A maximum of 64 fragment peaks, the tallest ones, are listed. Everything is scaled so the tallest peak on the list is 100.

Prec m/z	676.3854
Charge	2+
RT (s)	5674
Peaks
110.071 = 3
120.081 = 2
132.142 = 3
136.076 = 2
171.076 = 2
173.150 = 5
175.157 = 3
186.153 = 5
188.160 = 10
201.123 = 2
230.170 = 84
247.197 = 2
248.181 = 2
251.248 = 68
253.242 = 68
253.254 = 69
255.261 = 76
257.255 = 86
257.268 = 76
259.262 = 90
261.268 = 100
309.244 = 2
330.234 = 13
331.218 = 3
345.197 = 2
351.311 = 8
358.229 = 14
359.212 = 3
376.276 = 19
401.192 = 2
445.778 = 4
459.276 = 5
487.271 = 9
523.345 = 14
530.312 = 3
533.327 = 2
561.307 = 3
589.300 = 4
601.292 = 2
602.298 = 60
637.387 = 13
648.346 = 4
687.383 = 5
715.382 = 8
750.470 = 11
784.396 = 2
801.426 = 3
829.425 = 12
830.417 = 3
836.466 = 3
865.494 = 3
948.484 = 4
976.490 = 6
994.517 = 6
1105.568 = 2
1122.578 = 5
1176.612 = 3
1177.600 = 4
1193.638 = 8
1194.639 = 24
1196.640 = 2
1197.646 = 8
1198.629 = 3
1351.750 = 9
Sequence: (+229.16)-QEDINFK(+229.16)
Estimated confidence: 99%
Alternatives: none in contention
Modified residues: a TMT 6/10/11-plex tag on the N-terminus and a TMT 6/10/11-plex tag on K7; Protein: Uncharacterized protein (MGAL_10B093466, A0A8B6BXC1); Residues: 110-116; Taxon: Mytilus galloprovincialis; Order not fixed by the main ion series: none
Fragment assignments:
ion	m/z
y1	376.28
y2	523.35
y3	637.39
y4	750.47
y5	865.49
b1	358.23
b2	487.27
b3	602.30
b4	715.38
b5	829.43
b6	976.49
a1	330.23
a2	459.28
a4	687.38
a5	801.43
imm F	120.08
cleaved tag	230.17

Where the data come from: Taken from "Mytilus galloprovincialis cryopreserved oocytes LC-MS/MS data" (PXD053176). Sample species: Mytilus galloprovincialis. The sample: material: oocytes; multiplexed conditions: seawater control, DMSO 1.5 M, ethylene glycol 1.5 M, each cryoprotectant with flash freezing or monitored slow freezing; fraction: 4. Digestion enzyme: trypsin. The instrument was LTQ Orbitrap Elite.